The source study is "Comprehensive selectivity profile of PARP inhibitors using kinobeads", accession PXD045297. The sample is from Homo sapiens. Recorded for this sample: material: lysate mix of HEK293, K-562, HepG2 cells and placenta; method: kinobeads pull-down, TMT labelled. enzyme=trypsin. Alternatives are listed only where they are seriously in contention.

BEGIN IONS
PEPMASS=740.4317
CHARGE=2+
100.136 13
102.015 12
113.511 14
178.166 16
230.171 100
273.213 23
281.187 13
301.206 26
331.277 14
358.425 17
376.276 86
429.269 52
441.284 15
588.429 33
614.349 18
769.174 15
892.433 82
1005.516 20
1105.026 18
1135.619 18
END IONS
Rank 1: [+229.1629]-AQGQYDLVK[+229.1629]
Estimated confidence: almost certain
Modified residues: a TMT 6/10/11-plex tag on the N-terminus and a TMT 6/10/11-plex tag on K9
Elemental formula: C61[13C]8H112N14[15N]2O19
Theoretical neutral mass: 1478.8499 Da
Precursor mass error: -0.7 ppm
Organism: Homo sapiens
Neutral mass: 1478.849 Da
Specificity: one end was not made by the enzyme
Residues the ladder does not order: G3-Q4, Y5-D6
Matched peaks:
* 230.17 = intact tag
* 273.21 = a1+
* 301.21 = b1+
* 376.28 = y1+
* 429.27 = b2+
* 588.43 = y3+
* 614.35 = b4+
* 892.43 = b6+
* 1005.52 = b7+